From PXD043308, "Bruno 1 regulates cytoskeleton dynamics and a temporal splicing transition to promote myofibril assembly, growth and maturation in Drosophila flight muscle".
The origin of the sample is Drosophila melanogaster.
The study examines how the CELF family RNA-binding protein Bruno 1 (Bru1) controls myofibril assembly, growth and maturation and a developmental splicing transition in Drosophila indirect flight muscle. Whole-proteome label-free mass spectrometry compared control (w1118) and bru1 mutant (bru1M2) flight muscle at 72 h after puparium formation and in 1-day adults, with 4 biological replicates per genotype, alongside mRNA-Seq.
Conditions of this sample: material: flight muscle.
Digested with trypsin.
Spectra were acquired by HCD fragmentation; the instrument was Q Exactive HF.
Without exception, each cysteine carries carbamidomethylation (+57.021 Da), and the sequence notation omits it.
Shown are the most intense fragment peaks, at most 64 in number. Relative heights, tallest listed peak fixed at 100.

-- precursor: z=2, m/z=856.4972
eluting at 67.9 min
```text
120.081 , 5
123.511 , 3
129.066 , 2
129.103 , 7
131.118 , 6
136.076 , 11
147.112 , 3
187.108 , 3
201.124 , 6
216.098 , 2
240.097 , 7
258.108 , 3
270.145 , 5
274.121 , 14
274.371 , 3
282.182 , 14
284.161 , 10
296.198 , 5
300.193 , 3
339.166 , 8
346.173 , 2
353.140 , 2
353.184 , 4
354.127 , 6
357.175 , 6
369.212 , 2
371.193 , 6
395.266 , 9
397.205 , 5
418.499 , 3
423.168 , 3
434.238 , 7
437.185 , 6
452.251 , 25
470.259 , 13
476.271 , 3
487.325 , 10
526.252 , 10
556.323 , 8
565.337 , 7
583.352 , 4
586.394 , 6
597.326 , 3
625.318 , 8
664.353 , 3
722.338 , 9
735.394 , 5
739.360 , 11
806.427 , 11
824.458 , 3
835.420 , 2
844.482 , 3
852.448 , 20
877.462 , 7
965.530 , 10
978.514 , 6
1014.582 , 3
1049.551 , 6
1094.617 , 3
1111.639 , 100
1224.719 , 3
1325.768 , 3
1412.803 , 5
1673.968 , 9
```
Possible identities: {"LSVSTIPGIEEVNIIK": "very high"}
Mods: none
Precursor mass error: +1.8 ppm
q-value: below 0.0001
Precursor neutral mass: 1710.980 Da
Stretches of unproven order: L1-S2, G8-I9, N13-I15
Peak assignments: 147.112 (y1); 487.325 (y4); 586.394 (y5); 844.482 (y7); 1014.582 (y9); 1111.639 (y10); 556.323 (y10²⁺); 1224.719 (y11); 1325.768 (y12); 1412.803 (y13); 201.124 (b2); 300.193 (b3); 129.103 (y1-H2O); 1094.617 (y10-NH3); 282.182 (b3-H2O); 369.212 (b4-H2O); 470.259 (b5-H2O); 583.352 (b6-H2O); 526.252 (internal PGIEE); 625.318 (internal PGIEEV)
Likely also present: LCYVALDFEQEM(ox)ATAAASTSLEK (3+, m/z 855.40): 274.121 (b2); 437.185 (b3); 476.271 (y4); 664.353 (y6); 735.394 (y7); 806.427 (y8); 877.462 (y9); 978.514 (y10); 1049.551 (y11)